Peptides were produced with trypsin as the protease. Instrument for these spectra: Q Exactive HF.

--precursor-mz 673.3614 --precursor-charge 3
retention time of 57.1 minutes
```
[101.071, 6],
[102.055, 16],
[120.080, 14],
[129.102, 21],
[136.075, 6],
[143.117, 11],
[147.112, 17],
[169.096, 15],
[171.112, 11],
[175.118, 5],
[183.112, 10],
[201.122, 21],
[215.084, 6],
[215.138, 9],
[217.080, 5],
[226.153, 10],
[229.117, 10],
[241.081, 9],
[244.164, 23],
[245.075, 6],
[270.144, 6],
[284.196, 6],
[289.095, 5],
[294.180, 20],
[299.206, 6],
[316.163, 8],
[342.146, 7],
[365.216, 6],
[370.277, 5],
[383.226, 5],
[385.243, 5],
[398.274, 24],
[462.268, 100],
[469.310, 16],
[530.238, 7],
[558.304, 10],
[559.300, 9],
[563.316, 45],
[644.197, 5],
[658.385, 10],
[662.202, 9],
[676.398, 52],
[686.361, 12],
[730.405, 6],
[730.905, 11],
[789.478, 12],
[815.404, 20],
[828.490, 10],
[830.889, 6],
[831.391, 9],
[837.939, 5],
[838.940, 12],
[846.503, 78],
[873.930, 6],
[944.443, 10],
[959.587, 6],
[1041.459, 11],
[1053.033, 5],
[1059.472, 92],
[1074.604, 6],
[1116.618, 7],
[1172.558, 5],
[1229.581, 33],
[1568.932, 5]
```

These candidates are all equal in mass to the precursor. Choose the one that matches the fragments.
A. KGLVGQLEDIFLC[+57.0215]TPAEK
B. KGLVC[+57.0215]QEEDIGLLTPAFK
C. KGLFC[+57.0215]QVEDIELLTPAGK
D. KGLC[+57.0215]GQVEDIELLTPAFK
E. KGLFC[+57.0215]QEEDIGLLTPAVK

Choice B (KGLVC[+57.0215]QEEDIGLLTPAFK).

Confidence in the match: 0.99
Interpreted peaks:
imm Q 101.071
imm E 102.055
imm F 120.080
y1-H2O 129.102
int GL-CO 143.117
y1 147.112
b2-NH3 169.096
int GL 171.112
y3^2 183.112
int DI-CO 201.122
int LT 215.138
int ED-CO 217.080
int DI 229.117
int ED 245.075
int TPA 270.144
int IGL 284.196
int C[+57.0215]Q 289.095
y2 294.180
b3 299.206
int PAF 316.163
y3 365.216
a4 370.277
int LTPA 383.226
int GLLT 385.243
b4 398.274
y4 462.268
b9^2 530.238
b5 558.304
y5 563.316
y6-H2O 658.385
y6 676.398
b6 686.361
y7 789.478
b7 815.404
y8-H2O 828.490
y8 846.503
b8 944.443
y9 959.587
b9-H2O 1041.459
b9 1059.472
y10 1074.604
b10 1172.558
b11 1229.581